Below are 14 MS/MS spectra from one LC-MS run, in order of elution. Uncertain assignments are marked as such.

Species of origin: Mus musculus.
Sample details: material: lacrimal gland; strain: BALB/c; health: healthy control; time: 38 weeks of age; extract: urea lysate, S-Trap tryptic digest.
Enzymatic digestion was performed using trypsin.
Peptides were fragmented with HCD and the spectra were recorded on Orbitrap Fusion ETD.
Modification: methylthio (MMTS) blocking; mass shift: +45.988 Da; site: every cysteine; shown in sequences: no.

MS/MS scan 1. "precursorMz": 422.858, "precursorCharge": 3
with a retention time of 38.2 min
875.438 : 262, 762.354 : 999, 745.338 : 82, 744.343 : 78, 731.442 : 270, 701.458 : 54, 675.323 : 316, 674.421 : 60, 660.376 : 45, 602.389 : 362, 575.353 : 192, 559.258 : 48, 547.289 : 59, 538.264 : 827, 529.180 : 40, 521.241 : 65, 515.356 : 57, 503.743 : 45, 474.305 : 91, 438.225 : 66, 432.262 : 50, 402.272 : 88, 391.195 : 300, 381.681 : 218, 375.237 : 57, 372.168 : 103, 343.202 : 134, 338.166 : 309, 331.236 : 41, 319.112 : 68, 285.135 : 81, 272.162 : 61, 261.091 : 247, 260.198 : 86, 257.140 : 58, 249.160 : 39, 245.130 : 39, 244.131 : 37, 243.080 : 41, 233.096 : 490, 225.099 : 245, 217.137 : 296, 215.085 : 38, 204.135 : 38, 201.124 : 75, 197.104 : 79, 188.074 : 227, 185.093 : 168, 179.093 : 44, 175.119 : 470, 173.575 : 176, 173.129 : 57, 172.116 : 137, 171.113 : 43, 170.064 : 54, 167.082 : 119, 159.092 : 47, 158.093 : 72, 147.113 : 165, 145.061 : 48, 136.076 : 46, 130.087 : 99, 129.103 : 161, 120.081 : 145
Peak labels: 120.081 Imm-F; 158.093 y1-17; 173.129 int IS-28; 175.119 y1; 197.104 int SH-28; 201.124 int IS; 225.099 int SH; 233.096 a2; 243.080 b2-18; 257.140 int HF-28; 261.091 b2; 285.135 int HF; 338.166 y5^2; 372.168 int SHF; 381.681 y6^2; 391.195 y3; 438.225 y7^2; 503.743 y8^2; 521.241 y4-17; 538.264 y4; 559.258 y9-18^2; 675.323 y5; 744.343 y6-18; 762.354 y6; 875.438 y7
ID: MEMISHFSER
Posterior probability: 0.99
Explained intensity: 59%
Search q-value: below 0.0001

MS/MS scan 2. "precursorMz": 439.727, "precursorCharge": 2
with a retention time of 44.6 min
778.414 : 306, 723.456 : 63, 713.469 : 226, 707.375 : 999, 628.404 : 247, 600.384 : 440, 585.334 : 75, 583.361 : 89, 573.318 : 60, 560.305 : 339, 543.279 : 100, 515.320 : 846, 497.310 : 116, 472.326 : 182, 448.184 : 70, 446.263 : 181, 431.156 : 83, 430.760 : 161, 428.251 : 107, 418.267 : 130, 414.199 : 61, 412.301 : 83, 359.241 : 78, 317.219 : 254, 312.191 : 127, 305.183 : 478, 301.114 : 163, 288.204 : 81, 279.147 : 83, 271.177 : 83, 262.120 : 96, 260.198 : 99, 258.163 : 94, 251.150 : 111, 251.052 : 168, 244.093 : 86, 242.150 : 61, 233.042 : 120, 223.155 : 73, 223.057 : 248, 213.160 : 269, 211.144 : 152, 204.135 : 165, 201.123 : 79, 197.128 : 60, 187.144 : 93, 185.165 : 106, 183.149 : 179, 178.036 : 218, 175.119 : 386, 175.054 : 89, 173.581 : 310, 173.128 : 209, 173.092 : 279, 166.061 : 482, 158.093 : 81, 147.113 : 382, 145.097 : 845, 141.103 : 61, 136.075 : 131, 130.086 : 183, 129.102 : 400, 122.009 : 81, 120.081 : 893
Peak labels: 122.009 a1; 129.102 y1-18; 130.086 y1-17; 147.113 y1; 201.123 y4-17^2; 204.135 y2; 223.057 a2; 233.042 b2-18; 251.052 b2; 258.163 y5^2; 305.183 y3; 312.191 int TLP; 418.267 y4; 497.310 y5-18; 515.320 y5; 628.404 y6
ID: CTLPLTGK
Posterior probability: 0.99
Explained intensity: 28%
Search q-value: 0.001

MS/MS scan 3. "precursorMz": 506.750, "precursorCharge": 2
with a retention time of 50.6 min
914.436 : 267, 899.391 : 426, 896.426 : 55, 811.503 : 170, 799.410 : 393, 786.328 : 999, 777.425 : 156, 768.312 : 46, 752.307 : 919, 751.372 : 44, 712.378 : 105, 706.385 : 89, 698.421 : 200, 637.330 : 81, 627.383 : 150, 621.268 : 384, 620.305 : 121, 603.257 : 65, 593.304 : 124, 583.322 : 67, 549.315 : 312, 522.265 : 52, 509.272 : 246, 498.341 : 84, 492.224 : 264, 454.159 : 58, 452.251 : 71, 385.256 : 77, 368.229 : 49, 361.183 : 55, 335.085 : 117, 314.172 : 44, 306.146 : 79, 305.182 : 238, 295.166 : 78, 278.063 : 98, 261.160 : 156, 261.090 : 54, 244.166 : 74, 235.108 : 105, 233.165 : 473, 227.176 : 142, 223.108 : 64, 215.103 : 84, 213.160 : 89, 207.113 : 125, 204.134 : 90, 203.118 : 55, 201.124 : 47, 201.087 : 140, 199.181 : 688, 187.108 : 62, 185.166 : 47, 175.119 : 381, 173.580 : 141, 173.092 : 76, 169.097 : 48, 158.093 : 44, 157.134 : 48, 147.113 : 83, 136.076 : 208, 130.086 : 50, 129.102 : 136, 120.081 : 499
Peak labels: 120.081 Imm-F; 129.102 y1-18; 130.086 y1-17; 147.113 y1; 187.108 y2-17; 199.181 a2; 204.134 y2; 227.176 b2; 305.182 y3; 306.146 int GFT; 335.085 int CQG; 452.251 y4; 509.272 y5; 620.305 y6-17; 637.330 y6; 768.312 y7-18; 786.328 y7
ID: IICQGFTGK
Posterior probability: 0.99
Explained intensity: 34%
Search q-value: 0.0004
Another precursor seems to contribute: AELAELPLR, charge 2, m/z 506.29; its peaks: 175.119 y1; 201.087 b2; 314.172 b3; 385.256 y3; 498.341 y4; 627.383 y5; 698.421 y6; 811.503 y7

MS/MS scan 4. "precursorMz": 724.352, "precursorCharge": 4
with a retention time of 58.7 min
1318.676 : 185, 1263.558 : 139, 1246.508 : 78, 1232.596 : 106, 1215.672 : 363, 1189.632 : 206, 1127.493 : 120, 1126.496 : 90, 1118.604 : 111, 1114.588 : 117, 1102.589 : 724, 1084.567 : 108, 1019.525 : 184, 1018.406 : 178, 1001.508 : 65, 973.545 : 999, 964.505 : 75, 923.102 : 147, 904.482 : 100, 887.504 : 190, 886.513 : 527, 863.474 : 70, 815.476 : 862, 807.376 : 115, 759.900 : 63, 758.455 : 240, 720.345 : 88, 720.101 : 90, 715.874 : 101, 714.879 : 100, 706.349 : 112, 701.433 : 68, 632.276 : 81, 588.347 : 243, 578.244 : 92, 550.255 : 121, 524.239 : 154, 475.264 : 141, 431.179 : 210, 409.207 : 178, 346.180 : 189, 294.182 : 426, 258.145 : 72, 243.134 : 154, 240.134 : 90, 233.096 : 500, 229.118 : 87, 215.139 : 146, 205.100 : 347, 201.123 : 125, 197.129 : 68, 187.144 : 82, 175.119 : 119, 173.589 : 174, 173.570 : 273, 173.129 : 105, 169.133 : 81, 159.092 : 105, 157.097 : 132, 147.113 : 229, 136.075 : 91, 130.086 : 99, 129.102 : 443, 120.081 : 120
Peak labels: 120.081 Imm-F; 130.086 y1-17; 136.075 Imm-Y; 147.113 y1; 205.100 y3^2; 632.276 y10^2; 720.101 precursor-17^4; 759.900 b13^2; 807.376 y6; 904.482 b16-18^2; 1126.496 y9; 1127.493 y9 iso1; 1263.558 y10
ID: KPVELGTHLQDYHIHGFDHNFCLK
Posterior probability: 0.90
Explained intensity: 14%
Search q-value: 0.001

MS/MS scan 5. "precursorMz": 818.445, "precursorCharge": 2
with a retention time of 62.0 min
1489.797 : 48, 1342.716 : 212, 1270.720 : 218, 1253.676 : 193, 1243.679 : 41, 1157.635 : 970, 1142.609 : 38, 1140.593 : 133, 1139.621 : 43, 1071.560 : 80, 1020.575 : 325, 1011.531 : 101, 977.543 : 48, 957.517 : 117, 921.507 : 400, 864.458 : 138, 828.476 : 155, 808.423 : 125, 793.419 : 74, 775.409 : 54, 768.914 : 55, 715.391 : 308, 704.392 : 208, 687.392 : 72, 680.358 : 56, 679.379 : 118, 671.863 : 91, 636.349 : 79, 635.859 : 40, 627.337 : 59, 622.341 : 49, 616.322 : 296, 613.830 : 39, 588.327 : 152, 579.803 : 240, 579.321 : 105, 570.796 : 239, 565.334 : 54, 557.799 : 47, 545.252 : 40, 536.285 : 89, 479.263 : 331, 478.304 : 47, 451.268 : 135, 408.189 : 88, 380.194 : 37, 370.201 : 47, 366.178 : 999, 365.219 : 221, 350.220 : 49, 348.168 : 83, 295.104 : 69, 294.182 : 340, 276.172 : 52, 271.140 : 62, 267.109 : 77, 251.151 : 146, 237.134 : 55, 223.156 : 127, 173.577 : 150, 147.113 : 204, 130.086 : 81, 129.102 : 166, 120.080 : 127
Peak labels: 237.134 b2; 479.263 b4; 536.285 b5; 570.796 y11-17^2; 579.321 y11^2; 627.337 y12-18^2; 636.349 y12^2; 680.358 b7; 775.409 b8-18; 793.419 b8; 1139.621 y11-18; 1140.593 y11-17; 1157.635 y11; 1253.676 y12-18
ID: HVKNGGSIPKSDQLR
Posterior probability: 0.45

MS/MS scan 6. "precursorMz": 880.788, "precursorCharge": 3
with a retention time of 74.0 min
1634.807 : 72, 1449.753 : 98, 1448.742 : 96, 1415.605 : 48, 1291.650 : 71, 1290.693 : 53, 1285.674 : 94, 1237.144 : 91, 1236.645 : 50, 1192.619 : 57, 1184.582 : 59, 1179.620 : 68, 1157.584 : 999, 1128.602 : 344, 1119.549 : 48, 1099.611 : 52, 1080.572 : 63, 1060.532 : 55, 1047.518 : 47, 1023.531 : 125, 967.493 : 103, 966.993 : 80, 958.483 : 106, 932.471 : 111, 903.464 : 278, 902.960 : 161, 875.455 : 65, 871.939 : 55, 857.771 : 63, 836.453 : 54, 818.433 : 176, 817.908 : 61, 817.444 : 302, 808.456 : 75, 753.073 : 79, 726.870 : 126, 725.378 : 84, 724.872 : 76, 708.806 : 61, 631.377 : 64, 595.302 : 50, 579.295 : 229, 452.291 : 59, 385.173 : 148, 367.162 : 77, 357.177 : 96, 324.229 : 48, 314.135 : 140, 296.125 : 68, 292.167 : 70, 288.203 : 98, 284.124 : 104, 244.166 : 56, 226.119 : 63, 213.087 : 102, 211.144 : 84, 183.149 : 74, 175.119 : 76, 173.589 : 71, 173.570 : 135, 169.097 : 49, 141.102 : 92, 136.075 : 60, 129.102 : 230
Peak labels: 136.075 Imm-Y; 141.102 a2; 169.097 b2; 175.119 y1; 183.149 int PL-28; 211.144 int PL; 213.087 int PD; 226.119 int PQ; 284.124 b3; 288.203 y2; 292.167 int YK; 296.125 int PDT-18; 314.135 int PDT; 324.229 int PLL; 357.177 a4; 367.162 b4-18; 385.173 b4; 452.291 int PLLQ; 579.295 y10^2; 631.377 y5; 724.872 y12^2; 725.378 y12^2 iso1; 808.456 a8; 817.444 y7; 817.908 y14^2; 818.433 b8-18; 836.453 b8; 875.455 b9-18; 902.960 y16^2; 903.464 b17-18^2; 932.471 y8; 958.483 y17-17^2; 966.993 y17^2; 967.493 y17^2 iso1; 1023.531 y18^2; 1047.518 b20-17^2; 1060.532 y9; 1128.602 y20^2; 1157.584 y10; 1192.619 b12; 1236.645 y22^2; 1237.144 y22^2 iso1; 1285.674 y11; 1448.742 y12; 1449.753 y12 iso1; 1634.807 y14
ID: APDTPLLQGIADYKPQDGETIELR
Posterior probability: 0.99
Explained intensity: 80%
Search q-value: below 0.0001

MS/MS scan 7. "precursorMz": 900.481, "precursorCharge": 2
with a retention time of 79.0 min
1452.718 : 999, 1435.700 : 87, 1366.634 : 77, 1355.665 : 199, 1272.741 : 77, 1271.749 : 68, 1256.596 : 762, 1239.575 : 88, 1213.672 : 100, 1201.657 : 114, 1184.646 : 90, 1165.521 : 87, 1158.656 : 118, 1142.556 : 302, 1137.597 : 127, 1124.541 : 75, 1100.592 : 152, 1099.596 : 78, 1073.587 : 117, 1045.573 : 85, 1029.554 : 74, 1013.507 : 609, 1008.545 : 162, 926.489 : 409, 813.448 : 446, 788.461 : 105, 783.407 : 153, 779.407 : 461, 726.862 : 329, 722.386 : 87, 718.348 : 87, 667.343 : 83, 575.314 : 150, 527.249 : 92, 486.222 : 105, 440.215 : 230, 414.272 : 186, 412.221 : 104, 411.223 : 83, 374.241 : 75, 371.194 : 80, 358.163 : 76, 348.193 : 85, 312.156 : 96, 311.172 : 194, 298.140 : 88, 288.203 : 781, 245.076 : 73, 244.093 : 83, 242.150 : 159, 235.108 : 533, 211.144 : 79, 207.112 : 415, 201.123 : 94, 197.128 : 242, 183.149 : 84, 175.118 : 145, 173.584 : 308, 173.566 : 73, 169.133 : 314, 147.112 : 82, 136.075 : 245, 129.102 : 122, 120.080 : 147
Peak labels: 120.080 Imm-F; 129.102 y1-18; 147.112 y1; 245.076 b2; 358.163 b3; 374.241 y3; 486.222 b4; 813.448 y7; 1073.587 y9; 1184.646 y10-17; 1201.657 y10
ID: EDIQIQFLPDNINIK
Posterior probability: 0.90
Explained intensity: 12%
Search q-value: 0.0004
Another precursor seems to contribute: AYLPVNESFGFTADLR, charge 2, m/z 900.45; its peaks: 175.118 y1; 235.108 b2; 288.203 y2; 348.193 b3; 575.314 y5; 722.386 y6; 779.407 y7; 1013.507 y9; 1142.556 y10; 1256.596 y11; 1355.665 y12; 1452.718 y13

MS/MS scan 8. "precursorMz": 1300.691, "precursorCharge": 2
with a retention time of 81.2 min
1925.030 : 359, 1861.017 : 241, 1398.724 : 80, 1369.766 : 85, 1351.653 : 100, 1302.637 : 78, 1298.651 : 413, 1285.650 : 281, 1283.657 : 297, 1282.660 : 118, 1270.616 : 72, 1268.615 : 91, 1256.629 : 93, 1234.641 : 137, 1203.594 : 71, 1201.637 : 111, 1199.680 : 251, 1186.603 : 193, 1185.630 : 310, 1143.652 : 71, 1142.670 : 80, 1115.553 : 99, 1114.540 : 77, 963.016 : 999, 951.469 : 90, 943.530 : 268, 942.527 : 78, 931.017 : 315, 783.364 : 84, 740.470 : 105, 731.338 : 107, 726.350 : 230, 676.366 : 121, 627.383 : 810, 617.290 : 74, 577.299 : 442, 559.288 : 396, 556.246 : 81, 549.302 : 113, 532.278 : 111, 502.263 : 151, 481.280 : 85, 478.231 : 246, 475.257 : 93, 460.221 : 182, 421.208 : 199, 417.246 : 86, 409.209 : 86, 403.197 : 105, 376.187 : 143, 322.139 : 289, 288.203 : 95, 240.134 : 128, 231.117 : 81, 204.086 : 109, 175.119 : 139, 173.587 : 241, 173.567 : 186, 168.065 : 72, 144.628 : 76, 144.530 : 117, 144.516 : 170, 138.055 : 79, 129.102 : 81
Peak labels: 129.102 y1-18; 240.134 int PAA; 322.139 b3; 403.197 b4-18; 409.209 int VPPD; 421.208 b4; 481.280 int PAALQ; 502.263 b5-18; 549.302 a6; 556.246 int PPDVM(+15.99); 559.288 b6-18; 577.299 b6; 627.383 y6; 676.366 b7; 740.470 y7; 931.017 y19-64^2; 963.016 y19^2; 1142.670 y11; 1199.680 y12; 1270.616 b13-18; 1861.017 y19-64; 1925.030 y19
ID: SYAVVGVPPDVM(+15.99)GIGPAYAIPAALQK
Posterior probability: 0.85
Explained intensity: 48%
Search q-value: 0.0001

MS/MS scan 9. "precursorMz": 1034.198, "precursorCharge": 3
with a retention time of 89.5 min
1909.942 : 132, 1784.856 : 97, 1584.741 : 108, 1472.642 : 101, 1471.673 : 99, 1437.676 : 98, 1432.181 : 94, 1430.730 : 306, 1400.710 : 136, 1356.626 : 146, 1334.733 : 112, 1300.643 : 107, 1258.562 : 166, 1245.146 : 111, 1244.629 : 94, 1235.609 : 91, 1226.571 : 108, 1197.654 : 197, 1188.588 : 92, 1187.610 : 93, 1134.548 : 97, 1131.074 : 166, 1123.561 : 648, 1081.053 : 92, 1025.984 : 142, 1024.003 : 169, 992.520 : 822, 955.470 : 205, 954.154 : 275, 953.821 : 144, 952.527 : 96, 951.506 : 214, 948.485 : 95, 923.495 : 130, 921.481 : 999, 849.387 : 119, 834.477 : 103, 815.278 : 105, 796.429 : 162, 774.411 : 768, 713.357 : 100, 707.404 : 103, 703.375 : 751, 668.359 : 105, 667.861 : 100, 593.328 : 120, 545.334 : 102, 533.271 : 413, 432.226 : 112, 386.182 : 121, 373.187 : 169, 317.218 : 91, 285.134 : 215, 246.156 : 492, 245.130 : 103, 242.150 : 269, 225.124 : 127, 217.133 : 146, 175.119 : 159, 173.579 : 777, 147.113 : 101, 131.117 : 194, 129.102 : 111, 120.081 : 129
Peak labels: 120.081 Imm-F; 129.102 y1-18; 147.113 y1; 225.124 b2-17; 242.150 b2; 317.218 y3; 593.328 y5; 667.861 y11^2; 668.359 y11^2 iso1; 796.429 y14^2; 834.477 y7; 953.821 y25^3; 954.154 y25^3 iso1; 1197.654 y10; 1235.609 y22-17^2; 1334.733 y11
ID: IQPFQNLTLHPACSGLHYSLQLFEGLK
Posterior probability: 0.90
Explained intensity: 17%
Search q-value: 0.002

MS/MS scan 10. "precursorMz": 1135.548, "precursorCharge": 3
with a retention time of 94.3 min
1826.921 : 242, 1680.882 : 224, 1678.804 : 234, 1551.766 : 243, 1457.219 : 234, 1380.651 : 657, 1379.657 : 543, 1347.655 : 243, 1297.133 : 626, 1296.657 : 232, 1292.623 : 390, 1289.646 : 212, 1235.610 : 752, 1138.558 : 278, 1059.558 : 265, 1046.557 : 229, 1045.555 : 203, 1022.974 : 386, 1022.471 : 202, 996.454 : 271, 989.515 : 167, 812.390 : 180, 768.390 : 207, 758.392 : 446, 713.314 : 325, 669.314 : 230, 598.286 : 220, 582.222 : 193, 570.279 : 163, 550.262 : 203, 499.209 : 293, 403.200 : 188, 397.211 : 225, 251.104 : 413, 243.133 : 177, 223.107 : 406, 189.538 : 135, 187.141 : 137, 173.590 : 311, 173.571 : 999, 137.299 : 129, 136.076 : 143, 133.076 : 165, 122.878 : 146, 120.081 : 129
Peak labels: 120.081 Imm-F; 136.076 Imm-Y; 223.107 a2; 251.104 b2; 397.211 int PADL; 598.286 int PSQADV; 713.314 b6; 758.392 y6; 812.390 b7; 996.454 b9; 1138.558 y10; 1235.610 y11; 1292.623 y12; 1297.133 y25^2; 1379.657 y13; 1380.651 y13 iso1; 1678.804 y16
ID: SYIEGYVPSQADVAVFEAVSGPPPADLCHALR
Posterior probability: 0.90
Explained intensity: 48%
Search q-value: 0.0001

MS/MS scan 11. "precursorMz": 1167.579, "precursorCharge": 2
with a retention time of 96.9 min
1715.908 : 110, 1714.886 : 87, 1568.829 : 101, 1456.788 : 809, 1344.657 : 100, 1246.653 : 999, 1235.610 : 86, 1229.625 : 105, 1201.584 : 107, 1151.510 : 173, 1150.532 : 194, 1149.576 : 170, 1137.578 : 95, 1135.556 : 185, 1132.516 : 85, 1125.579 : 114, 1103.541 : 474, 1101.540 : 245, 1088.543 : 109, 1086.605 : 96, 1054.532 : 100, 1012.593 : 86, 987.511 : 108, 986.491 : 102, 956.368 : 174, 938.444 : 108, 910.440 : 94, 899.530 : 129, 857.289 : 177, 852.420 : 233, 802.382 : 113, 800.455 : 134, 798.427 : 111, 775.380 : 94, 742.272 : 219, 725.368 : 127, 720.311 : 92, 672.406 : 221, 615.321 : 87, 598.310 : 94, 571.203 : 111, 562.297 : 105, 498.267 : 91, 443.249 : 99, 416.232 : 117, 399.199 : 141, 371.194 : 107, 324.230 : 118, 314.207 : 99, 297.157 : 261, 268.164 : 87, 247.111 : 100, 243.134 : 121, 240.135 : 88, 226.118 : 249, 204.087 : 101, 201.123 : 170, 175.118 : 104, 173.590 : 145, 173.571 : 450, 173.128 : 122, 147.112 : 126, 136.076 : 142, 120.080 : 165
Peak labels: 120.080 Imm-F; 147.112 y1; 173.128 a2; 201.123 b2; 314.207 b3; 371.194 int IEQ; 443.249 b4; 615.321 y11-17^2; 720.311 b6; 852.420 y7; 1149.576 y10; 1229.625 y11-17; 1246.653 y11; 1456.788 y13
ID: SLIEQCSAPLPPSIFMELANK
Posterior probability: 0.90
Explained intensity: 32%
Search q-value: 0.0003

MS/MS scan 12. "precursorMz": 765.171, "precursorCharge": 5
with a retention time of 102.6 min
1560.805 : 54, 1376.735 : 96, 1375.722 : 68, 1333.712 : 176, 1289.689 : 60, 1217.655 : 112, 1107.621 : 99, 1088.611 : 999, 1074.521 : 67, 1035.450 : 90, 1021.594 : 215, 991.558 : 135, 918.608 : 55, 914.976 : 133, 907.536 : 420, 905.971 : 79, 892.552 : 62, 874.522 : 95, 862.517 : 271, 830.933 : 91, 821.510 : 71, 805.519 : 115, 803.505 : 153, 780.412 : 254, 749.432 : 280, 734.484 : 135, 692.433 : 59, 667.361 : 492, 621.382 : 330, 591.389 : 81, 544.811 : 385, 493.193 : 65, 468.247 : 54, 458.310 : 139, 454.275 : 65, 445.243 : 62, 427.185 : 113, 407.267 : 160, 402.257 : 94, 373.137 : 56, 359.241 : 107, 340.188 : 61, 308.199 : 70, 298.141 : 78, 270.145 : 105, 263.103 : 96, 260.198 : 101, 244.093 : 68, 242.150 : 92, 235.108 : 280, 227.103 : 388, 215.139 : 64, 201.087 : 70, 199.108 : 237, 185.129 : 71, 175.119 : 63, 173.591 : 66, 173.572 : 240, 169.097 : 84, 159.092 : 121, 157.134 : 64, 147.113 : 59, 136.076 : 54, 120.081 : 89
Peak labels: 120.081 Imm-F; 147.113 y1; 159.092 Imm-W; 235.108 a2; 260.198 y2; 263.103 b2; 270.145 int PAT; 298.141 int EPA; 340.188 int PEL; 373.137 int NEE; 427.185 int EEPA; 445.243 y12^3; 454.275 y8^2; 493.193 b4; 667.361 y12^2; 780.412 y14^2; 830.933 y15^2; 905.971 y17-18^2; 907.536 y8; 914.976 y17^2; 1035.450 b8; 1107.621 y10; 1333.712 y12
ID: DFETLENWMLQTLNEEPATPEPEAEPPRAPELK
Posterior probability: 0.90
Explained intensity: 34%
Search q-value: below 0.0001

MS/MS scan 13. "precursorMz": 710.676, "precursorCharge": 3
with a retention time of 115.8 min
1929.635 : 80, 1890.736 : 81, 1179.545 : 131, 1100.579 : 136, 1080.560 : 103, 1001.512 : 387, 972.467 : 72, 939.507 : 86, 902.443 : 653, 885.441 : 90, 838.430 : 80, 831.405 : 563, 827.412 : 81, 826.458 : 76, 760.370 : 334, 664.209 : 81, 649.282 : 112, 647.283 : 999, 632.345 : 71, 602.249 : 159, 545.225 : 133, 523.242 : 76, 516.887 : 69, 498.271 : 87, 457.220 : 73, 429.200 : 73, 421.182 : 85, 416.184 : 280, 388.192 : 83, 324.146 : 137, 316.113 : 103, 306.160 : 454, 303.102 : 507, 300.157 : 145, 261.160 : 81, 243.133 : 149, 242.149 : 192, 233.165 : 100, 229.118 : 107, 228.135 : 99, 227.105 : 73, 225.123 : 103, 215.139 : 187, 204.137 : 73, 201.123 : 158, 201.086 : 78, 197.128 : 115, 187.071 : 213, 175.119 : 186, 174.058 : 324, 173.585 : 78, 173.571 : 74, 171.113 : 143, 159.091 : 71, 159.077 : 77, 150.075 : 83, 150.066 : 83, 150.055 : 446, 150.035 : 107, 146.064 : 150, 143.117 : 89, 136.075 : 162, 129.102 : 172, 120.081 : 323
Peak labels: 143.117 int GL-28; 146.064 a1; 159.077 int EG-28; 171.113 int GL; 174.058 b1; 175.119 y1; 187.071 int EG; 201.123 int EV-28; 215.139 int EL-28; 225.123 int EL-18; 227.105 int PE; 228.135 int GLG; 229.118 int EV; 242.149 int VAA; 243.133 int EL; 300.157 int LEG; 303.102 b2; 306.160 y2; 316.113 int GEE; 324.146 y5^2; 388.192 a3; 416.184 b3; 421.182 y3; 429.200 int ELEG; 545.225 b4; 602.249 b5; 647.283 y5; 760.370 y6; 831.405 y7; 902.443 y8; 1001.512 y9; 1100.579 y10
ID: (+42.01)-MELEGLGEEVVAALPEDMR
Posterior probability: 0.99
Explained intensity: 68%
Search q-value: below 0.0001

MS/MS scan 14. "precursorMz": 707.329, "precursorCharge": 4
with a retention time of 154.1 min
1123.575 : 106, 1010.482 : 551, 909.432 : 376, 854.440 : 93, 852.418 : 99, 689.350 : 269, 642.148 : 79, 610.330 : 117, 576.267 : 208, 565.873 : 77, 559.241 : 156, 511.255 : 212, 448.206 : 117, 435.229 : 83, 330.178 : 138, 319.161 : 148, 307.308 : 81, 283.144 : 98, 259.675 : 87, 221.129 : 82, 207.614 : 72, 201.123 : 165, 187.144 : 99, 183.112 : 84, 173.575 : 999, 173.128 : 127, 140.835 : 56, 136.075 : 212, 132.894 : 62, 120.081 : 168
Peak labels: 120.081 Imm-F; 136.075 Imm-Y; 173.128 a2; 183.112 b2-18; 201.123 b2; 319.161 y3; 330.178 b3-18; 435.229 int ITGY; 448.206 y4; 511.255 b4; 559.241 y5-17; 576.267 y5; 610.330 b5; 689.350 y6; 852.418 y7; 909.432 y8; 1010.482 y9; 1123.575 y10
ID: VTFYVNENGQCSLTTITGYLQEDGK
Posterior probability: 0.90
Explained intensity: 64%
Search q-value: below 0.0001